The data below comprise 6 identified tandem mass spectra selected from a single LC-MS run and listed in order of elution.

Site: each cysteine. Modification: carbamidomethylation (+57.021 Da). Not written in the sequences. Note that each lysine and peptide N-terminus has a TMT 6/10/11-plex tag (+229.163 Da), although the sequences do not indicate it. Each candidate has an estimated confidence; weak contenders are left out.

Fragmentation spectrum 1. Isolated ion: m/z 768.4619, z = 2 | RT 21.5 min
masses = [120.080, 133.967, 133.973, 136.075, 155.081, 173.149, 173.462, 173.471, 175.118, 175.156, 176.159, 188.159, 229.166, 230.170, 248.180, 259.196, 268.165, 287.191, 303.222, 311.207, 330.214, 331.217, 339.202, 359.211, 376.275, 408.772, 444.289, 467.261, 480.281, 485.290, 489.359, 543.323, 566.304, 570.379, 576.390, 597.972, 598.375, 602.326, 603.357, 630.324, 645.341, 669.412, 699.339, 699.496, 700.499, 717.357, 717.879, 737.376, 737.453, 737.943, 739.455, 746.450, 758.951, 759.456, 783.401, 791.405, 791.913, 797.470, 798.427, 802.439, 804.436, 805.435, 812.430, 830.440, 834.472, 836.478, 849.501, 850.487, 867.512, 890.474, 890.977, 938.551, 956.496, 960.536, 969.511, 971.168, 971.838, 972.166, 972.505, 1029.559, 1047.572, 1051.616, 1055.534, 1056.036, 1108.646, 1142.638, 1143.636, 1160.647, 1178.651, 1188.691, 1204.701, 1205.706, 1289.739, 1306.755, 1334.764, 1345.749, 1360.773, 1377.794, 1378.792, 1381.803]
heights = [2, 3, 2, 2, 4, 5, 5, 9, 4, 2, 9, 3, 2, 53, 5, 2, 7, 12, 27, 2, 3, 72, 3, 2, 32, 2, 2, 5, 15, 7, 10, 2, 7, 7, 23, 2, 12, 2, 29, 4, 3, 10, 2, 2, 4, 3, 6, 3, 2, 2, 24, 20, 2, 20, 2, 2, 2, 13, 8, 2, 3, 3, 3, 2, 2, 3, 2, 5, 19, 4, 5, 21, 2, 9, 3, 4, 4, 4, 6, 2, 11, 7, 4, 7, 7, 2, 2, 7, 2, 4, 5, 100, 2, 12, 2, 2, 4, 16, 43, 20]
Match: TPGLAQYSIK
Posterior probability: 99%
Marked peaks:
| m/z | ion |
|---|---|
| 1205.706 | y9 |
| 331.217 | b1 |
| 230.170 | cleaved tag |
| 376.275 | y1 |
| 603.357 | y9(2+) |
| 303.222 | a1 |
| 739.455 | y4 |
| 576.390 | y3 |
| 938.551 | y6 |
| 759.456 | precursor-18(2+) |
| 867.512 | y5 |
| 797.470 | b6 |
| 598.375 | b4 |
| 1047.572 | b8 |
| 669.412 | b5 |
| 489.359 | y2 |
| 960.536 | b7 |
| 570.379 | a4 |
| 268.165 | internal-PGL |
| 1160.647 | b9 |
| 1108.646 | y8 |
| 485.290 | b3 |
| 850.487 | y5-17 |
| 467.261 | internal-PGLAQ |
| 630.324 | internal-PGLAQY |
| 155.081 | internal-PG |
| 339.202 | internal-PGLA |
| 136.075 | Imm-Y |
| 1143.636 | b9-18 13C |
| 1029.559 | b8-18 |
| 1142.638 | b9-18 |
| 849.501 | y5-18 |

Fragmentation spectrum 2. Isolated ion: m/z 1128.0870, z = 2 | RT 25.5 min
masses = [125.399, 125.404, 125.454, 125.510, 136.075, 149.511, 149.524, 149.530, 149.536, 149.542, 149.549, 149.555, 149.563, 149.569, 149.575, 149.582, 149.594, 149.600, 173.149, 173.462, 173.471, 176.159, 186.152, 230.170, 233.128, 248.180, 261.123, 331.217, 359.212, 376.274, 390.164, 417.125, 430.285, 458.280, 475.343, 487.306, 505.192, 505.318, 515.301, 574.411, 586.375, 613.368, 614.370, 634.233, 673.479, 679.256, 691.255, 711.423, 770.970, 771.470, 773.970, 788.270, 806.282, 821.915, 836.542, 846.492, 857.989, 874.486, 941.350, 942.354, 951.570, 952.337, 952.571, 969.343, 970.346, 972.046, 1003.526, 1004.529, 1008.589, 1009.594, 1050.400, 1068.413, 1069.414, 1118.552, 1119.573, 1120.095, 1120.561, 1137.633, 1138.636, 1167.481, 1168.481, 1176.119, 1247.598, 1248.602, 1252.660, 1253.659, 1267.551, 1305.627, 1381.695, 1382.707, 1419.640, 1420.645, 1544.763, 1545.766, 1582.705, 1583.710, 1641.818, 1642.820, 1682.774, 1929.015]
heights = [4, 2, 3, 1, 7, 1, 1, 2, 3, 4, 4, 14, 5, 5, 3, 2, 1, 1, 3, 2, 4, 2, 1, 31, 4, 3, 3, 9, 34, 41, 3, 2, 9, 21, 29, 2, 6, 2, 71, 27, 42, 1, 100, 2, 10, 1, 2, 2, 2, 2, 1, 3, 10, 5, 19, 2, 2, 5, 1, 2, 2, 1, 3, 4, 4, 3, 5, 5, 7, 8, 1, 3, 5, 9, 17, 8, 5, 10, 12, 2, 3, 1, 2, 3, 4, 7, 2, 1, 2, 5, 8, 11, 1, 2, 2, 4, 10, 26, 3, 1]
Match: EVGVPYEDEGDYVVVK
Posterior probability: 90%
Marked peaks:
| m/z | ion |
|---|---|
| 614.370 | b4 |
| 515.301 | b3 |
| 586.375 | a4 |
| 376.274 | y1 |
| 359.212 | b1 |
| 230.170 | cleaved tag |
| 475.343 | y2 |
| 574.411 | y3 |
| 458.280 | b2 |
| 836.542 | y5 |
| 1119.573 | precursor-17(2+) |
| 1138.636 | y8 13C |
| 1420.645 | b11 13C |
| 1137.633 | y8 |
| 673.479 | y4 |
| 1641.818 | y12 |
| 331.217 | a1 |
| 1118.552 | b8 |
| 430.285 | a2 |
| 1419.640 | b11 |
| 1008.589 | y7 |
| 136.075 | Imm-Y |
| 505.192 | internal-PYED |
| 1004.529 | b7 13C |
| 1003.526 | b7 |
| 874.486 | b6 |
| 1252.660 | y9 |
| 233.128 | internal-PY-28 |
| 390.164 | internal-PYE |
| 261.123 | internal-PY |
| 634.233 | internal-PYEDE |
| 1381.695 | y10 |
| 711.423 | b5 |
| 1582.705 | b12 |
| 1545.766 | y11 13C |
| 951.570 | y6 |
| 417.125 | internal-DEGD |
| 846.492 | a6 |
| 691.255 | internal-PYEDEG |
| 487.306 | a3 |
| 1247.598 | b9 |
| 1544.763 | y11 |

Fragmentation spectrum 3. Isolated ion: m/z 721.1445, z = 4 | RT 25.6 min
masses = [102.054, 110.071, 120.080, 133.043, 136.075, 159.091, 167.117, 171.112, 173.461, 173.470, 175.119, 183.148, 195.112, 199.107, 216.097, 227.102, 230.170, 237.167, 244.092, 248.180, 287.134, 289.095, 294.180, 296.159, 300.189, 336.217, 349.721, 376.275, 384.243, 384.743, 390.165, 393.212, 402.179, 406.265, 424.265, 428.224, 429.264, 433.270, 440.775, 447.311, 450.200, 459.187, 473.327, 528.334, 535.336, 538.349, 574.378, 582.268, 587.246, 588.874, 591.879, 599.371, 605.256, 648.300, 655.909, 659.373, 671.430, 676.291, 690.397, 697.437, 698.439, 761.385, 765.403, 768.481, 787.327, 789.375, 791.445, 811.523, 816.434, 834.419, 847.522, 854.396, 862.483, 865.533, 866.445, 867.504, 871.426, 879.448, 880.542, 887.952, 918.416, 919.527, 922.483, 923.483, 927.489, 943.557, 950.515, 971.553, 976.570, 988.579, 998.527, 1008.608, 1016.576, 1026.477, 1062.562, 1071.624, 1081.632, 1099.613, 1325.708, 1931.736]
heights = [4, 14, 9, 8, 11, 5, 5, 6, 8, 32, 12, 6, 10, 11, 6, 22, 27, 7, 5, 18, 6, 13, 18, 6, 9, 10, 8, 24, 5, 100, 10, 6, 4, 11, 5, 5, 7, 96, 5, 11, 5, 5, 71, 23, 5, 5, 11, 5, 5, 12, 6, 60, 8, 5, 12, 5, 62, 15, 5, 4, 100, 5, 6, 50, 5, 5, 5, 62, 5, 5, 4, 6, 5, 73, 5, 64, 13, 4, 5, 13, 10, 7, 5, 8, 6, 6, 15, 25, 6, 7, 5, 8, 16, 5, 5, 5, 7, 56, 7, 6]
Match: AQVAVLCQPEYSQALEPPPTPK
Posterior probability: 99%
Marked peaks:
| m/z | ion |
|---|---|
| 384.743 | y5(2+) |
| 698.439 | b5 |
| 433.270 | y6(2+) |
| 865.533 | y6 |
| 473.327 | y2 |
| 811.523 | b6 |
| 671.430 | y4 |
| 599.371 | b4 |
| 1099.613 | b8 |
| 768.481 | y5 |
| 230.170 | cleaved tag |
| 971.553 | b7 |
| 376.275 | y1 |
| 528.334 | b3 |
| 227.102 | internal-PE |
| 676.291 | internal-PEYSQA |
| 289.095 | internal-CQ |
| 574.378 | y3 |
| 199.107 | internal-PT |
| 136.075 | Imm-Y |
| 336.217 | y4(2+) |
| 390.165 | internal-PEY |
| 195.112 | internal-PP |
| 605.256 | internal-PEYSQ |
| 133.043 | Imm-C(cam) |
| 237.167 | y2(2+) |
| 429.264 | b2 |
| 1325.708 | b10 |
| 216.097 | internal-SQ |
| 296.159 | internal-PPT |
| 943.557 | a7 |
| 287.134 | internal-SQA |
| 171.112 | internal-VA |
| 393.212 | internal-PPPT |
| 976.570 | y7-18 |
| 167.117 | internal-PP-28 |
| 424.265 | y6-18(2+) |
| 450.200 | internal-YSQA |
| 1071.624 | a8 |
| 402.179 | internal-LCQ |
| 102.054 | Imm-E |
| 847.522 | y6-18 |

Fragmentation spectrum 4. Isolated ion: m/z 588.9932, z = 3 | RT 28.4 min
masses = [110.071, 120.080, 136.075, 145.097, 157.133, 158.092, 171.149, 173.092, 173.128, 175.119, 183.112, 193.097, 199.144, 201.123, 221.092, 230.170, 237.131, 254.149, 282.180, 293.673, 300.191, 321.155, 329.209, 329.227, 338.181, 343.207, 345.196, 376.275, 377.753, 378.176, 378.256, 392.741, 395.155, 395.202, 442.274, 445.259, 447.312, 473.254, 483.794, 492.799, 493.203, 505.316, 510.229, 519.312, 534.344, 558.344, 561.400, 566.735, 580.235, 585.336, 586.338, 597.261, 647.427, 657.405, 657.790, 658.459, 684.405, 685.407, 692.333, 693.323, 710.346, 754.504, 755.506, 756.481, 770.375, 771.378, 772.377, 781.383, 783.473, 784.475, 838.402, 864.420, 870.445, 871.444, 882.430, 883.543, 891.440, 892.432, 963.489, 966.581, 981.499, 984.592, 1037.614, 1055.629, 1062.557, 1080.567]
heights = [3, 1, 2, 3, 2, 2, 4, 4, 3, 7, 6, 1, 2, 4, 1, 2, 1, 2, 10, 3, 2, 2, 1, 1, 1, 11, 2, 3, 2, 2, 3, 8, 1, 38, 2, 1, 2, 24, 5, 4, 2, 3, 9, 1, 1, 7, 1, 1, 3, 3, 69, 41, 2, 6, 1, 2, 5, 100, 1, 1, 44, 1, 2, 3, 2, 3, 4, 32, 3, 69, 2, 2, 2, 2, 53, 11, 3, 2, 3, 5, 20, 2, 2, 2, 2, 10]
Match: DQLVVVTAISDGYR
Posterior probability: 99%
Marked peaks:
| m/z | ion |
|---|---|
| 685.407 | b4 |
| 784.475 | b5 |
| 586.338 | b3 |
| 882.430 | y8 |
| 710.346 | y6 |
| 597.261 | y5 |
| 395.202 | y3 |
| 781.383 | y7 |
| 473.254 | b2 |
| 981.499 | y9 |
| 883.543 | b6 |
| 282.180 | internal-VVT-18 |
| 1080.567 | y10 |
| 510.229 | y4 |
| 175.119 | y1 |
| 558.344 | a3 |
| 183.112 | internal-VT-18 |
| 966.581 | b7-18 |
| 171.149 | internal-VV-28 |
| 201.123 | internal-VT |
| 173.092 | internal-TA |
| 756.481 | a5 |
| 145.097 | internal-TA-28 |
| 963.489 | y9-18 |
| 173.128 | internal-VT-28 |
| 580.235 | y5-17 |
| 199.144 | internal-VV |
| 158.092 | y1-17 |
| 864.420 | y8-18 |
| 230.170 | cleaved tag |
| 378.176 | y3-17 |
| 136.075 | Imm-Y |
| 984.592 | b7 |
| 345.196 | b1 |
| 493.203 | y4-17 |
| 1037.614 | b8-18 |
| 1062.557 | y10-18 |
| 300.191 | internal-VVT |
| 321.155 | y2-17 |
| 1055.629 | b8 |
| 692.333 | y6-18 |
| 693.323 | y6-17 |
| 193.097 | internal-GY-28 |
| 445.259 | a2 |
| 338.181 | y2 |
| 221.092 | internal-GY |

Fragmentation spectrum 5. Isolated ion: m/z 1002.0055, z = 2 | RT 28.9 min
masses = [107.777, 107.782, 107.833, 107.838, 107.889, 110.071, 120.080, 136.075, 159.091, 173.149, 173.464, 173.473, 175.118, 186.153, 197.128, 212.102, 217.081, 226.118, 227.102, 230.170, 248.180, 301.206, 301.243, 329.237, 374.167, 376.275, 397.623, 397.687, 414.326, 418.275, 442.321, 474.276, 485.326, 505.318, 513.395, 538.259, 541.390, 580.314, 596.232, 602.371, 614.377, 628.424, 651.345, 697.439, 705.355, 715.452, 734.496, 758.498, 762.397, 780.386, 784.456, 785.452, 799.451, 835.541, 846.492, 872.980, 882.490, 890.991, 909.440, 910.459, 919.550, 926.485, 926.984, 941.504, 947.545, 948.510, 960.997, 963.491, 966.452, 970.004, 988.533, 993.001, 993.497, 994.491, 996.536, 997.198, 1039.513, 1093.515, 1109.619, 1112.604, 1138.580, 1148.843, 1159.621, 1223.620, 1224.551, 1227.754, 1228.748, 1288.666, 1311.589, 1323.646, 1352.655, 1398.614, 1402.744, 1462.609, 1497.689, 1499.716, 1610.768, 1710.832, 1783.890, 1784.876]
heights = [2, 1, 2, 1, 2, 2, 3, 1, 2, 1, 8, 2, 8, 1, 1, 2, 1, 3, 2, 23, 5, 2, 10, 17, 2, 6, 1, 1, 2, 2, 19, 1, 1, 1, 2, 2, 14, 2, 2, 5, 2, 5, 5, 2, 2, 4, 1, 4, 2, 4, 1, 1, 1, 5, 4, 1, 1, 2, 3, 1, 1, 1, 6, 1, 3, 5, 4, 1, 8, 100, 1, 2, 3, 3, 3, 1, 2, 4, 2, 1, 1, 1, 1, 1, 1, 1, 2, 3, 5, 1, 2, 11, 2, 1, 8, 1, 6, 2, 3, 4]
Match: VLVSSMTM(ox)EEIFSER
Posterior probability: 99%
Marked peaks:
| m/z | ion |
|---|---|
| 970.004 | precursor-64(2+) |
| 230.170 | cleaved tag |
| 442.321 | b2 |
| 329.237 | b1 |
| 541.390 | b3 |
| 1398.614 | y12-64 |
| 301.243 | a1 |
| 175.118 | y1 |
| 1497.689 | y13-64 |
| 1610.768 | y14-64 |
| 651.345 | y5 |
| 1311.589 | y11-64 |
| 628.424 | b4 |
| 715.452 | b5 |
| 780.386 | y6 |
| 1093.515 | y9-64 |
| 846.492 | b6 |
| 947.545 | b7 |
| 993.497 | precursor-17(2+) |
| 1288.666 | b10-64 |
| 120.080 | Imm-F |
| 414.326 | a2 |
| 538.259 | y4 |
| 993.001 | precursor-18(2+) |
| 513.395 | a3 |
| 1352.655 | b10 |
| 374.167 | y3-17 |
| 697.439 | b5-18 |
| 1159.621 | b9-64 |
| 1462.609 | y12 |
| 1224.551 | y10-64 |
| 919.550 | a7 |
| 1223.620 | b9 |

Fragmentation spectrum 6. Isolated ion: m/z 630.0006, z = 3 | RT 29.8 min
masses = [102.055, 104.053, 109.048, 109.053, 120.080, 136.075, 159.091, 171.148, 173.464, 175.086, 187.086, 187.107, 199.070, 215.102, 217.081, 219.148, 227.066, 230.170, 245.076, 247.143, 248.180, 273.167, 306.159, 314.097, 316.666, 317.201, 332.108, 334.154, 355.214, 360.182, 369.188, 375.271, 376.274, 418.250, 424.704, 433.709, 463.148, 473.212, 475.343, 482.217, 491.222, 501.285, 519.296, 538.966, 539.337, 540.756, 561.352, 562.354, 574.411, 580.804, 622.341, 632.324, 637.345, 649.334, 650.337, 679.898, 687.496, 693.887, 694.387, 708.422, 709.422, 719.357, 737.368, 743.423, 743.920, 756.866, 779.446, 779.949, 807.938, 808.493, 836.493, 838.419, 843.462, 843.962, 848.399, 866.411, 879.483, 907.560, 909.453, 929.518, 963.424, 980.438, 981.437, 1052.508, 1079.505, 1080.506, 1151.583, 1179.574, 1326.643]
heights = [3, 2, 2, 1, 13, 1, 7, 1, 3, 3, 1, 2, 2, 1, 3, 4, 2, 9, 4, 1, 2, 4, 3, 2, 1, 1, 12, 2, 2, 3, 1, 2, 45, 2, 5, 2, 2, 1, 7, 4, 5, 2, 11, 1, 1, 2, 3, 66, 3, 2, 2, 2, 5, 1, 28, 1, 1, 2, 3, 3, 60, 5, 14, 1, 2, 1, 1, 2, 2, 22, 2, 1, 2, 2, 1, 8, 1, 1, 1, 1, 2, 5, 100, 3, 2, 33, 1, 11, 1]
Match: STTMSEDVVFWK
Posterior probability: 99%
Marked peaks:
| m/z | ion |
|---|---|
| 981.437 | b7 |
| 562.354 | y2 |
| 709.422 | y3 |
| 376.274 | y1 |
| 1080.506 | b8 |
| 650.337 | b4 |
| 808.493 | y4 |
| 737.368 | b5 |
| 120.080 | Imm-F |
| 332.108 | internal-SED |
| 519.296 | b3 |
| 1179.574 | b9 |
| 230.170 | cleaved tag |
| 866.411 | b6 |
| 159.091 | Imm-W |
| 719.357 | b5-18 |
| 219.148 | internal-VF-28 |
| 245.076 | internal-ED |
| 273.167 | y2-17(2+) |
| 217.081 | internal-SE |
| 1052.508 | a8 |
| 306.159 | internal-FW-28 |
| 102.055 | Imm-E |
| 227.066 | internal-ED-18 |
| 355.214 | y3(2+) |
| 187.107 | internal-DV-28 |
| 463.148 | internal-MSED |
| 418.250 | b2 |
| 199.070 | internal-SE-18 |
| 334.154 | internal-FW |
| 622.341 | a4 |
| 501.285 | b3-18 |
| 963.424 | b7-18 |
| 104.053 | Imm-M |
| 314.097 | internal-SED-18 |
| 632.324 | b4-18 |
| 1326.643 | b10 |
| 907.560 | y5 |
| 215.102 | internal-DV |
| 848.399 | b6-18 |
| 838.419 | a6 |
| 247.143 | internal-VF |
| 1151.583 | a9 |
| 317.201 | b1 |

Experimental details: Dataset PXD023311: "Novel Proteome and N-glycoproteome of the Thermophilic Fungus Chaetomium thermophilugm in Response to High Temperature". The sample under study is from Thermochaetoides thermophila. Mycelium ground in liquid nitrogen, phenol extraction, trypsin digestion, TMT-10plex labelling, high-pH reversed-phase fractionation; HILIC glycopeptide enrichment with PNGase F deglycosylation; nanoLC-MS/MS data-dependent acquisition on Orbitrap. Recorded for this sample: strain: CGMCC 3.17990; material: mycelium; medium: CCM medium; time: 3 days growth; temperature: 30, 50 and 55 °C mixed in one TMT set; fraction: 4. Digestion was done with trypsin. Tandem mass spectra were obtained on Q Exactive Plus by means of HCD fragmentation.